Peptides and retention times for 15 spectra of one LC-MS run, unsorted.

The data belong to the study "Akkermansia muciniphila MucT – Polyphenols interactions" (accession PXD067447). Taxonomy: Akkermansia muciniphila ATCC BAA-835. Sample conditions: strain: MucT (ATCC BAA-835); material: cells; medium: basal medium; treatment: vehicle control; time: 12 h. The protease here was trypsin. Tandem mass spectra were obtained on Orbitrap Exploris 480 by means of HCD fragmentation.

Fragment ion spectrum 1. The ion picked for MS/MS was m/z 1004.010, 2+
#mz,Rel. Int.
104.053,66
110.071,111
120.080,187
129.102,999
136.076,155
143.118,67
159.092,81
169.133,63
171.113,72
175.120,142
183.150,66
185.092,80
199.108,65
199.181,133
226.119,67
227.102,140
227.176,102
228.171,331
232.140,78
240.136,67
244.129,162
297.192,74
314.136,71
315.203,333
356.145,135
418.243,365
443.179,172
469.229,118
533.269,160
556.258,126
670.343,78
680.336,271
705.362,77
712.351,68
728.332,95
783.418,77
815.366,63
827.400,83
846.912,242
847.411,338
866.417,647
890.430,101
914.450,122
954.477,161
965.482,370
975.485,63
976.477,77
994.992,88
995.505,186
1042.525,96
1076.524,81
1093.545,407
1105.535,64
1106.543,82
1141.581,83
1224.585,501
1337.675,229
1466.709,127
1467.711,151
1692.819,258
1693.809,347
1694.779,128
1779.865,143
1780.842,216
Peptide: VKSPEELMQVWFDSVGR
ID confidence: firm, 99%
Peak annotations: M immonium (104.053) | F immonium (120.080) | W immonium (159.092) | y1 (175.120) | internal-SP (185.092) | internal-PE-28 (199.108) | internal-SVG-18 (226.119) | internal-PE (227.102) | b2 (228.171) | y2 (232.140) | internal-SVG (244.129) | b3-18 (297.192) | internal-SPE (314.136) | b3 (315.203) | internal-PEE (356.145) | y4 (418.243) | internal-SPEE (443.179) | internal-PEEL (469.229) | y5 (533.269) | b6 (670.343) | y6 (680.336) | internal-PEELMQ (728.332) | b7 (783.418) | y14(2+) (846.912) | y14(2+)+i (847.411) | y7 (866.417) | y15(2+) (890.430) | b8 (914.450) | y16(2+) (954.477) | y8 (965.482) | precursor-18(2+) (994.992) | precursor-17(2+) (995.505) | b9 (1042.525) | y9-17 (1076.524) | y9 (1093.545) | b10 (1141.581) | y10 (1224.585) | y11 (1337.675) | y12 (1466.709) | y12+i (1467.711) | y14 (1692.819) | y14+i (1693.809) | y15 (1779.865)
Recorded at 49.9 min

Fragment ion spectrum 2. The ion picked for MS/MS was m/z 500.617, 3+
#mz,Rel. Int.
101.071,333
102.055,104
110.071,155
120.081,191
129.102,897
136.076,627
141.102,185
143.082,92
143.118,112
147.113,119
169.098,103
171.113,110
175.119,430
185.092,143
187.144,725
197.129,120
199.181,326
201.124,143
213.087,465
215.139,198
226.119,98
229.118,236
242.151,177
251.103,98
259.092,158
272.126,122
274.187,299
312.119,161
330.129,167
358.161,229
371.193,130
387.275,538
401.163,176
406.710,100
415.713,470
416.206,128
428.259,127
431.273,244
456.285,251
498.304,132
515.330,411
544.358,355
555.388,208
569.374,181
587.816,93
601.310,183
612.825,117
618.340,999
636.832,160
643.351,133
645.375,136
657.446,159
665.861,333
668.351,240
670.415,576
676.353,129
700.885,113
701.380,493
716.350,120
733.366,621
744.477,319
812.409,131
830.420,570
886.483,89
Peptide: TLKLVDPDCQLVR
ID confidence: firm, 99%
Peak annotations: Q immonium (101.071) | y1 (175.119) | internal-DP-28 (185.092) | a2 (187.144) | b2-18 (197.129) | internal-DP (213.087) | b2 (215.139) | internal-QL (242.151) | y2 (274.187) | y3 (387.275) | y7-18(2+) (406.710) | y7(2+) (415.713) | internal-KLVD (456.285) | y4-17 (498.304) | y4 (515.330) | b5 (555.388) | y5-17 (601.310) | y5 (618.340) | y11(2+) (643.351) | b6 (670.415) | y6 (733.366) | y7-18 (812.409) | y7 (830.420)
Recorded at 28.5 min

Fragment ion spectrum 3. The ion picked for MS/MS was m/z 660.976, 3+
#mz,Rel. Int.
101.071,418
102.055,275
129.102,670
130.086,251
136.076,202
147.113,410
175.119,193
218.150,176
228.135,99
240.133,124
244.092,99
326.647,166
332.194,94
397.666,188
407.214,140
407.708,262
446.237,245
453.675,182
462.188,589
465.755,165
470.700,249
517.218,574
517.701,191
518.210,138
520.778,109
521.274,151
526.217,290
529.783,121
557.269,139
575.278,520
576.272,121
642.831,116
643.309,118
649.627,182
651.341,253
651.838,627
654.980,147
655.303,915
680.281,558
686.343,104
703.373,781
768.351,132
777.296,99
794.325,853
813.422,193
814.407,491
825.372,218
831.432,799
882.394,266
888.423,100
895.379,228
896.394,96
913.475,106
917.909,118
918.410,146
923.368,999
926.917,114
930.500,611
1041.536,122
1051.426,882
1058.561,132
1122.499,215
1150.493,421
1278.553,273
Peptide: MRNDYNEQVQKENNAK
ID confidence: good, 90%
Peak annotations: Q immonium (101.071) | E immonium (102.055) | y1-18 (129.102) | y1-17 (130.086) | Y immonium (136.076) | y1 (147.113) | y2 (218.150) | internal-QV (228.135) | internal-NE (244.092) | y3 (332.194) | b6(2+) (397.666) | y7-18(2+) (407.214) | y7-17(2+) (407.708) | y4 (446.237) | b7-17(2+) (453.675) | b7(2+) (462.188) | y8(2+) (465.755) | b4 (517.218) | b8-17(2+) (517.701) | y9-18(2+) (520.778) | y9-17(2+) (521.274) | b8(2+) (526.217) | y9(2+) (529.783) | y5-18 (557.269) | y5 (575.278) | precursor-18(3+) (654.980) | precursor-17(3+) (655.303) | b5 (680.281) | y6-17 (686.343) | y6 (703.373) | b12(2+) (768.351) | b6-17 (777.296) | b6 (794.325) | y7-18 (813.422) | y7-17 (814.407) | b13(2+) (825.372) | y7 (831.432) | b14(2+) (882.394) | a7 (895.379) | y8-17 (913.475) | b15(2+) (917.909) | b15(2+)+i (918.410) | b7 (923.368) | y8 (930.500) | y9-17 (1041.536) | b8 (1051.426) | y9 (1058.561) | a9 (1122.499) | b9 (1150.493) | b10 (1278.553)
Recorded at 8.8 min

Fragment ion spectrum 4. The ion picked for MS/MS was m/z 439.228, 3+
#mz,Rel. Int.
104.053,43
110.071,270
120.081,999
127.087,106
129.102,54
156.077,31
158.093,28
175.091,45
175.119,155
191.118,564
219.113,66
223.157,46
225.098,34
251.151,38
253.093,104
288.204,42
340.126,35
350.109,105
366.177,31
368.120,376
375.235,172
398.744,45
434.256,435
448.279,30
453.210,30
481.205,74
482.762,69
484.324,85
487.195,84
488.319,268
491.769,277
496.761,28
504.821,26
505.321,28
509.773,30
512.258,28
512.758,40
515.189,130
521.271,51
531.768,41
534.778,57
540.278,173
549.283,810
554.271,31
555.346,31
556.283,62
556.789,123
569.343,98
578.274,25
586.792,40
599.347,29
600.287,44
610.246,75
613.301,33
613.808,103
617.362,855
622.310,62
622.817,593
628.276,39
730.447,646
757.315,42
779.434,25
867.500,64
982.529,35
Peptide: AFDDHIELSLR
ID confidence: firm, 99%
Peak annotations: H immonium (110.071) | F immonium (120.081) | y1-17 (158.093) | y1 (175.119) | a2 (191.118) | b2 (219.113) | internal-HI-28 (223.157) | internal-DH-28 (225.098) | internal-HI (251.151) | internal-DH (253.093) | y2 (288.204) | internal-DHI (366.177) | internal-DDH (368.120) | y3 (375.235) | y7(2+) (434.256) | internal-DDHI (481.205) | y8-18(2+) (482.762) | y4 (488.319) | y8(2+) (491.769) | internal-FDDH (515.189) | y9-18(2+) (540.278) | y9(2+) (549.283) | y5-18 (599.347) | y10-18(2+) (613.808) | y5 (617.362) | y10(2+) (622.817) | y6 (730.447) | y7 (867.500) | y8 (982.529)
Recorded at 29.4 min

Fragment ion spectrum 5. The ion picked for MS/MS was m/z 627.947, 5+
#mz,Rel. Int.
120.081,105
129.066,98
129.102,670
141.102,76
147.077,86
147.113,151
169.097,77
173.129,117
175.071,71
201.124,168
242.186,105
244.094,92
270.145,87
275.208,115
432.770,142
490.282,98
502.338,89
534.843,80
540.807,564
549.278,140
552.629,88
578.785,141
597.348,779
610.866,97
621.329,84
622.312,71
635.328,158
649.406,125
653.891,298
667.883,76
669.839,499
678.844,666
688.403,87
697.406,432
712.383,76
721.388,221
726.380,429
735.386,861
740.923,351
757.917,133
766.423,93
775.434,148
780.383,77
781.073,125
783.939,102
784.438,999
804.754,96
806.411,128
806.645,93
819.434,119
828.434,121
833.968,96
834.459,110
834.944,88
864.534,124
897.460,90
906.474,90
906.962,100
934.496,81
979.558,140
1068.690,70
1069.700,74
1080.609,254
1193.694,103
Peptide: LKDLGDVYHDISLVSSSLLTDSKFGGLKK
ID confidence: firm, 99%
Peak annotations: F immonium (120.081) | y1-18 (129.102) | internal-SS-28 (147.077) | y1 (147.113) | internal-IS-28 (173.129) | internal-SS (175.071) | internal-IS (201.124) | b2 (242.186) | y2 (275.208) | y8(2+) (432.770) | y9(2+) (490.282) | y5 (502.338) | y10(2+) (540.807) | b15(3+) (552.629) | b10(2+) (578.785) | y11(2+) (597.348) | b11(2+) (635.328) | y6 (649.406) | y12(2+) (653.891) | b12-18(2+) (669.839) | b12(2+) (678.844) | y13-18(2+) (688.403) | y13(2+) (697.406) | b13-18(2+) (726.380) | b13(2+) (735.386) | y14(2+) (740.923) | y15-18(2+) (775.434) | y15(2+) (784.438) | b15-18(2+) (819.434) | b15(2+) (828.434) | y16(2+) (833.968) | y8 (864.534) | b17-17(2+) (906.962) | y9 (979.558) | y10 (1080.609) | y11 (1193.694)
Recorded at 45.8 min

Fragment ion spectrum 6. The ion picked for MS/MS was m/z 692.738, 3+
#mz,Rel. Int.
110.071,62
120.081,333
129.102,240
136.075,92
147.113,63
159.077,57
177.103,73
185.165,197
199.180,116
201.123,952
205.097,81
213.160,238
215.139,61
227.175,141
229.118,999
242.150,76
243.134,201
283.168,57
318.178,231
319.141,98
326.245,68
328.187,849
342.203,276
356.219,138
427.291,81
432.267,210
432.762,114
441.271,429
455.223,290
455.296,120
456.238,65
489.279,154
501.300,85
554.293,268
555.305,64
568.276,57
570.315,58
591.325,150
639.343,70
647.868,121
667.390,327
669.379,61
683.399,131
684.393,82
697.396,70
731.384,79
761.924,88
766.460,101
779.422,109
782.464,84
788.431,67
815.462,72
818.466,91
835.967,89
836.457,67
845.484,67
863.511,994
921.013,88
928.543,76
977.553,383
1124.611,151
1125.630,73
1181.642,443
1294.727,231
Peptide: DIVLLEVLGFNPVIVHGGGK
ID confidence: firm, 99%
Peak annotations: H immonium (110.071) | F immonium (120.081) | y1-18 (129.102) | y1 (147.113) | internal-GF-28 (177.103) | internal-IV-28 (185.165) | internal-LL-28 (199.180) | a2 (201.123) | internal-GF (205.097) | internal-IV (213.160) | internal-LE-28 (215.139) | internal-LL (227.175) | b2 (229.118) | internal-LE (243.134) | y4 (318.178) | internal-GFN (319.141) | internal-IVL (326.245) | b3 (328.187) | internal-LEV (342.203) | internal-LLE (356.219) | b4 (441.271) | y10(2+) (489.279) | y12(2+) (591.325) | y13(2+) (647.868) | y7 (667.390) | b6 (683.399) | y14(2+) (697.396) | y15(2+) (761.924) | y8 (766.460) | b7 (782.464) | y16(2+) (818.466) | y9 (863.511) | y10 (977.553) | y12 (1181.642) | y13 (1294.727)
Recorded at 53.7 min

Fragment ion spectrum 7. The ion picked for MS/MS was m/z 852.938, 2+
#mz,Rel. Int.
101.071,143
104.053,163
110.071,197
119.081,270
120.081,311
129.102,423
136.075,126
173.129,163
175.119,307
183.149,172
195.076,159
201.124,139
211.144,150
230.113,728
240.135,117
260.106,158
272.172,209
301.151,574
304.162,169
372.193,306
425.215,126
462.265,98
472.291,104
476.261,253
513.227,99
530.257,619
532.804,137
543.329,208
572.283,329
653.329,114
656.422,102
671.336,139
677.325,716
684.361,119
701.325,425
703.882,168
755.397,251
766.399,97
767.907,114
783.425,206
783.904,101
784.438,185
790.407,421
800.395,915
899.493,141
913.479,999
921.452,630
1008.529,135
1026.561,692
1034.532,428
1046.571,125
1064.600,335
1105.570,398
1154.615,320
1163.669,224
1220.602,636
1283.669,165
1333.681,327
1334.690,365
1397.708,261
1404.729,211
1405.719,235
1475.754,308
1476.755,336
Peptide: TQAALDALMIFPEER
ID confidence: firm, 99%
Peak annotations: Q immonium (101.071) | M immonium (104.053) | F immonium (120.081) | y1 (175.119) | b2 (230.113) | b3 (301.151) | y2 (304.162) | y4-17 (513.227) | y4 (530.257) | b7-18 (653.329) | b7 (671.336) | y5 (677.325) | y6 (790.407) | y7 (921.452) | y8 (1034.532) | y9 (1105.570) | y10 (1220.602) | y11 (1333.681) | y11+i (1334.690) | y12 (1404.729) | y13 (1475.754) | y13+i (1476.755)
Recorded at 43.2 min

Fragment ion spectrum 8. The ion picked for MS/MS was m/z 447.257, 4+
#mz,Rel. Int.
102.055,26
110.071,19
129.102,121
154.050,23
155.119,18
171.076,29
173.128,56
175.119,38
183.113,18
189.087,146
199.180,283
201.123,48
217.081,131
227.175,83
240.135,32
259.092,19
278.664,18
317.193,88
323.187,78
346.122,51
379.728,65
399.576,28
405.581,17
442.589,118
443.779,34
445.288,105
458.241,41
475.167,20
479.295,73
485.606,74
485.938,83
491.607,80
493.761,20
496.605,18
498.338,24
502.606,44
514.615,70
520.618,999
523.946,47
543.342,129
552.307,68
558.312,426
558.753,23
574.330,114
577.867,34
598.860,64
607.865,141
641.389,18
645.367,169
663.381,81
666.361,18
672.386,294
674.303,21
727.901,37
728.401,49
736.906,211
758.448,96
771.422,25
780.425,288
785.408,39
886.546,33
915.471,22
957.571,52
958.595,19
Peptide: ILSEEEKAKLAEKAAR
ID confidence: firm, 99%
Peak annotations: E immonium (102.055) | internal-LS-28 (173.128) | y1 (175.119) | internal-LS-18 (183.113) | internal-SE-28 (189.087) | a2 (199.180) | internal-LS (201.123) | internal-SE (217.081) | b2 (227.175) | internal-EE (259.092) | y5-18(2+) (278.664) | y3 (317.193) | y6(2+) (323.187) | internal-SEE (346.122) | y7(2+) (379.728) | y11(3+) (405.581) | y8(2+) (443.779) | y4 (445.288) | internal-SEEE (475.167) | y9(2+) (479.295) | y13(3+) (491.607) | y14(3+) (520.618) | y10(2+) (543.342) | y15(3+) (558.312) | y5 (574.330) | y11-18(2+) (598.860) | y11(2+) (607.865) | y6 (645.367) | y12-18(2+) (663.381) | y12(2+) (672.386) | y13-18(2+) (727.901) | y13-18(2+)+i (728.401) | y13(2+) (736.906) | y7 (758.448) | y14-18(2+) (771.422) | y14(2+) (780.425) | y8 (886.546)
Recorded at 13.1 min

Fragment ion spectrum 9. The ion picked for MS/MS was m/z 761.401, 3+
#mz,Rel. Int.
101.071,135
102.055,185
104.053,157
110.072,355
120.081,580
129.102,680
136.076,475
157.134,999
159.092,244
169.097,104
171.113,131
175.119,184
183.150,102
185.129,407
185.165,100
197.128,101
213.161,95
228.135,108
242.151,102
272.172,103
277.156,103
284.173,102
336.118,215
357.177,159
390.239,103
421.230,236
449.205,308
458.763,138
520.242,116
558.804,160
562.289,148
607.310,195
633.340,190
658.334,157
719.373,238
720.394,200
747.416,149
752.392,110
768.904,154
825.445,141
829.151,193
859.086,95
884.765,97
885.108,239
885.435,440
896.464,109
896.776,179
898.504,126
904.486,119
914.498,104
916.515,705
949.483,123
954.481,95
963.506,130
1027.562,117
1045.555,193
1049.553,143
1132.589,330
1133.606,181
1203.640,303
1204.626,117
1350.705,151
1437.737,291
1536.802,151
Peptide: ALGDYLIVSFASEPVLWHHK
ID confidence: good, 90%
Peak annotations: E immonium (102.055) | H immonium (110.072) | F immonium (120.081) | y1-18 (129.102) | Y immonium (136.076) | a2 (157.134) | W immonium (159.092) | internal-LG (171.113) | b2 (185.129) | internal-IV-28 (185.165) | internal-PV (197.128) | internal-IV (213.161) | b3 (242.151) | internal-YL (277.156) | y2 (284.173) | internal-GDY (336.118) | b4 (357.177) | internal-YLI (390.239) | y3 (421.230) | internal-LGDY (449.205) | y7(2+) (458.763) | b5 (520.242) | y4 (607.310) | y12(2+) (719.373) | y5 (720.394) | y13(2+) (768.904) | y14(2+) (825.445) | b9-18 (914.498) | y7 (916.515) | y16(2+) (963.506) | y8-18 (1027.562) | y8 (1045.555) | y18(2+) (1049.553) | y9 (1132.589) | y10 (1203.640) | y11 (1350.705) | y12 (1437.737) | y13 (1536.802)
Recorded at 45.8 min

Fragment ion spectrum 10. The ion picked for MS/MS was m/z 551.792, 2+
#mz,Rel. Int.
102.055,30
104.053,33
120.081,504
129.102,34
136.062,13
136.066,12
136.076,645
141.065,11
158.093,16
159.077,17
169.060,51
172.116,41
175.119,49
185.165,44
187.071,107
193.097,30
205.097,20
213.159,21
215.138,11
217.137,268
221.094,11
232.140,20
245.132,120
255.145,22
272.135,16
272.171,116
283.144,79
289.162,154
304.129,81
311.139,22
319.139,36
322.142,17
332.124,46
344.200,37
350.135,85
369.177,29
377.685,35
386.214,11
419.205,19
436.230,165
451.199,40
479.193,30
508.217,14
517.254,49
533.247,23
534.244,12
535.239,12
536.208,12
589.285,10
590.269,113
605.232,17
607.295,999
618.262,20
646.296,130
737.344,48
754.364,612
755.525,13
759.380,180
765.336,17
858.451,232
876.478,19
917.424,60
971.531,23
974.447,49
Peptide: MIVIEMNPR
ID confidence: firm, 99%
Peak annotations: E immonium (102.055) | M immonium (104.053) | y1-17 (158.093) | y1 (175.119) | a2 (217.137) | b2 (245.132) | y2-17 (255.145) | y2 (272.171) | b3 (344.200) | y3 (386.214) | y4 (517.254) | y5 (646.296) | y6 (759.380) | y7 (858.451) | y8 (971.531)
Looks chimeric with: EGYFGNFGGR (2+), giving b2 (187.071) | y2 (232.140) | y3 (289.162) | b3 (350.135) | y4 (436.230) | y6 (607.295) | y7 (754.364) | y8 (917.424) | y9 (974.447)
Recorded at 28.4 min

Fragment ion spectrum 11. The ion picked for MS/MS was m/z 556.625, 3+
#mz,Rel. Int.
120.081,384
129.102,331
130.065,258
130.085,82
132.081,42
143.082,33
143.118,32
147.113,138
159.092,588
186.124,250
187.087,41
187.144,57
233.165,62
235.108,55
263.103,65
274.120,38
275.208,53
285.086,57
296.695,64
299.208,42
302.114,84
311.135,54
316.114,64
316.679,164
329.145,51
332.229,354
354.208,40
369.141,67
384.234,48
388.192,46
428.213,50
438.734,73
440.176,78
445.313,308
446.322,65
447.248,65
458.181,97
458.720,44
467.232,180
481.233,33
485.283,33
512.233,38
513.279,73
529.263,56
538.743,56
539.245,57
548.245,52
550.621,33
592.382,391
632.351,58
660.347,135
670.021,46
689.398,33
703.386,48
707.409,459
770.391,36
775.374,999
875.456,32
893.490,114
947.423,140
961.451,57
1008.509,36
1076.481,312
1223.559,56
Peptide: GGIREFDWDFIGKK
ID confidence: firm, 99%
Peak annotations: F immonium (120.081) | y1-18 (129.102) | y1-17 (130.085) | y1 (147.113) | W immonium (159.092) | internal-GK (186.124) | internal-FD-28 (235.108) | internal-FD (263.103) | internal-DW-28 (274.120) | y2 (275.208) | y5(2+) (296.695) | internal-IGK (299.208) | internal-DW (302.114) | y3 (332.229) | y6(2+) (354.208) | b4 (384.234) | b7(2+) (388.192) | y7-17(2+) (438.734) | y4 (445.313) | y7(2+) (447.248) | b8(2+) (481.233) | a5 (485.283) | b5 (513.279) | b9(2+) (538.743) | b9(2+)+i (539.245) | internal-REFD (548.245) | precursor-18(3+) (550.621) | y5 (592.382) | a6 (632.351) | b6 (660.347) | y6-18 (689.398) | y6 (707.409) | b7 (775.374) | y7 (893.490) | b8 (961.451) | y8 (1008.509) | b9 (1076.481) | b10 (1223.559)
Recorded at 32.3 min

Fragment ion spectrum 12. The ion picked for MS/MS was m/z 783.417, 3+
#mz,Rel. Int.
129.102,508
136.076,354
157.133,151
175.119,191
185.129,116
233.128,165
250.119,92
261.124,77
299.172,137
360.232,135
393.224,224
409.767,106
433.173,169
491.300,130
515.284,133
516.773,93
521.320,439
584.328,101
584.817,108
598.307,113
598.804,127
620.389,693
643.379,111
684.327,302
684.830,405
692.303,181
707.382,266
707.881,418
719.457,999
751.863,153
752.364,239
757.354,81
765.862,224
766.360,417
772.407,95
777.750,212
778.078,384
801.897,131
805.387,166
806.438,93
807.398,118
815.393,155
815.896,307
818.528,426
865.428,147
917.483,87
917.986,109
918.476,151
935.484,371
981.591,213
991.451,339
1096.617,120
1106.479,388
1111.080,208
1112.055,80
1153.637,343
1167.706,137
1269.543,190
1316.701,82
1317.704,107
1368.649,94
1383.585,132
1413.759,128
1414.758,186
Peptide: KGSLEKYEPYGDYVVVKFAR
ID confidence: firm, 99%
Peak annotations: Y immonium (136.076) | y1 (175.119) | internal-PY-28 (233.128) | internal-PY (261.124) | y6(2+) (360.232) | y3 (393.224) | y7(2+) (409.767) | internal-PYGD (433.173) | y8(2+) (491.300) | b5 (515.284) | b9(2+) (516.773) | y4 (521.320) | b10(2+) (598.307) | b10(2+)+i (598.804) | y5 (620.389) | b6 (643.379) | b12(2+) (684.327) | b12(2+)+i (684.830) | y12(2+) (707.382) | y12(2+)+i (707.881) | y6 (719.457) | b13-17(2+) (757.354) | b13(2+) (765.862) | b7 (806.438) | b14(2+) (815.393) | y7 (818.528) | y15(2+) (917.483) | y15(2+)+i (917.986) | b8 (935.484) | y8 (981.591) | y9 (1096.617) | y10 (1153.637) | y11 (1316.701) | y11+i (1317.704) | y12 (1413.759) | y12+i (1414.758)
Looks chimeric with: ALNYDGEIEQMER (2+), giving b2 (185.129) | b3 (299.172) | y5 (692.303) | y6 (805.387) | y8 (991.451) | y9 (1106.479) | y10 (1269.543) | y11 (1383.585)
Recorded at 28.6 min

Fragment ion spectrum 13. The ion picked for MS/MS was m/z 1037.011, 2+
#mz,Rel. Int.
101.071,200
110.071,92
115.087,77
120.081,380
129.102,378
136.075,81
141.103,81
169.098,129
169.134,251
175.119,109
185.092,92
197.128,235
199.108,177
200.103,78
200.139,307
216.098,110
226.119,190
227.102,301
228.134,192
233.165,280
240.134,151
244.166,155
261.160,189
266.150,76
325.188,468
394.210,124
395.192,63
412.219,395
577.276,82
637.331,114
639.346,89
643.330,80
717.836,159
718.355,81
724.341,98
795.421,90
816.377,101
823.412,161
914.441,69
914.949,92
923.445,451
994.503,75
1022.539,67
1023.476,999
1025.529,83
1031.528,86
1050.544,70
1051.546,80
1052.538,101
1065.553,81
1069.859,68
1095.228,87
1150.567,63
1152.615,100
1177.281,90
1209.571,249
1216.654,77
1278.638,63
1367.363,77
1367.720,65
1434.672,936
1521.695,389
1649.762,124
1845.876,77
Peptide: NIPVQSPQWPAMFAMAER
ID confidence: firm, 99%
Peak annotations: Q immonium (101.071) | F immonium (120.081) | internal-PA-28 (141.103) | internal-PA (169.098) | internal-PV-28 (169.134) | y1 (175.119) | internal-SP (185.092) | internal-PV (197.128) | a2 (200.139) | internal-QS (216.098) | internal-PQ (226.119) | b2 (228.134) | b3 (325.188) | internal-PVQS (412.219) | y5 (577.276) | internal-PVQSPQ (637.331) | b6 (639.346) | y12(2+) (717.836) | y6 (724.341) | y14-18(2+) (816.377) | y16-18(2+) (914.441) | y16-18(2+)+i (914.949) | y16(2+) (923.445) | a9 (1022.539) | y9 (1023.476) | b9 (1050.544) | b9+i (1051.546) | y12 (1434.672) | y13 (1521.695) | y14 (1649.762) | y16 (1845.876)
Recorded at 44.4 min

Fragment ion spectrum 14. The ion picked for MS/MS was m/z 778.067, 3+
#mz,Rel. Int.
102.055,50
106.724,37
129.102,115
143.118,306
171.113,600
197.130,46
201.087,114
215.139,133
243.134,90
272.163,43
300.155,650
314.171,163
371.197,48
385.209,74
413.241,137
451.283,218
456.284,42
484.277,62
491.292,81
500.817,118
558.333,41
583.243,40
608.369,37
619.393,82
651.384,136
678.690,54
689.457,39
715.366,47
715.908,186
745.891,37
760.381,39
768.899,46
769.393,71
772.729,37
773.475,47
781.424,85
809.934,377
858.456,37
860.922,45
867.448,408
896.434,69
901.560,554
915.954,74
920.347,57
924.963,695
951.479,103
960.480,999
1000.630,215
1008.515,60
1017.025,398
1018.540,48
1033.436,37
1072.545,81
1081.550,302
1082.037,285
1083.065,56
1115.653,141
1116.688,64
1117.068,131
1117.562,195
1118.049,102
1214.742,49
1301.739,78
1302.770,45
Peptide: VAELADDGMESVDVPGKKTSRK
ID confidence: firm, 99%
Peak annotations: E immonium (102.055) | y1-18 (129.102) | a2 (143.118) | b2 (171.113) | internal-VP (197.130) | internal-AE (201.087) | internal-EL-28 (215.139) | internal-EL (243.134) | a3 (272.163) | b3 (300.155) | internal-AEL (314.171) | internal-AELA (385.209) | b4 (413.241) | y8(2+) (451.283) | a5 (456.284) | b5 (484.277) | y4 (491.292) | y9(2+) (500.817) | y10(2+) (558.333) | y5 (619.393) | y12(2+) (651.384) | y13(2+) (715.908) | y14(2+) (781.424) | y15(2+) (809.934) | y16(2+) (867.448) | y8 (901.560) | y17-18(2+) (915.954) | y17(2+) (924.963) | y18-18(2+) (951.479) | y18(2+) (960.480) | y9 (1000.630) | y19-17(2+) (1008.515) | y19(2+) (1017.025) | y20-18(2+) (1072.545) | y20(2+) (1081.550) | y10 (1115.653) | y21(2+) (1117.068) | y21(2+)+i (1117.562)
Recorded at 17.9 min

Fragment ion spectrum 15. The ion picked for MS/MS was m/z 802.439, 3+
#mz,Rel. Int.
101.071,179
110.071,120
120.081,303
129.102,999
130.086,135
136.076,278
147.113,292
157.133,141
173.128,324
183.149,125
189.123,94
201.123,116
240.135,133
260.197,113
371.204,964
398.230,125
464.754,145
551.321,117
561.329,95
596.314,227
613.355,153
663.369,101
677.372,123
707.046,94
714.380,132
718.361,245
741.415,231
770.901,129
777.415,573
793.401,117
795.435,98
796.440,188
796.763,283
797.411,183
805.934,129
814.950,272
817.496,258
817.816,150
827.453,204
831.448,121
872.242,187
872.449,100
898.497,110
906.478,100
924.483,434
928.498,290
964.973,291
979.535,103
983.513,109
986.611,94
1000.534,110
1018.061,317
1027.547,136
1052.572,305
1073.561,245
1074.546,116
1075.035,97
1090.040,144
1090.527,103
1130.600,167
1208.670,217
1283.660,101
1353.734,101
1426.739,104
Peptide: RVDPQKALASMGVKFPEGSFIK
ID confidence: firm, 99%
Peak annotations: Q immonium (101.071) | b2-17(2+) (120.081) | y1-18 (129.102) | y1-17 (130.086) | y1 (147.113) | y2 (260.197) | b3 (371.204) | b7(2+) (398.230) | y5 (551.321) | b5 (596.314) | b13(2+) (677.372) | b14(2+) (741.415) | y7 (777.415) | precursor-18(3+) (796.440) | precursor-17(3+) (796.763) | y15(2+) (805.934) | b15(2+) (814.950) | y8-18 (906.478) | y8 (924.483) | y19(2+) (1018.061) | y9 (1052.572) | b20(2+) (1073.561) | y11 (1208.670) | b13 (1353.734) | y13 (1426.739)
Looks chimeric with: RVTLEDLAEQQKEIGCDYGAGI (3+), giving y2 (189.123) | b6 (714.380) | b8 (898.497) | b9 (1027.547) | b11 (1283.660)
Recorded at 35.2 min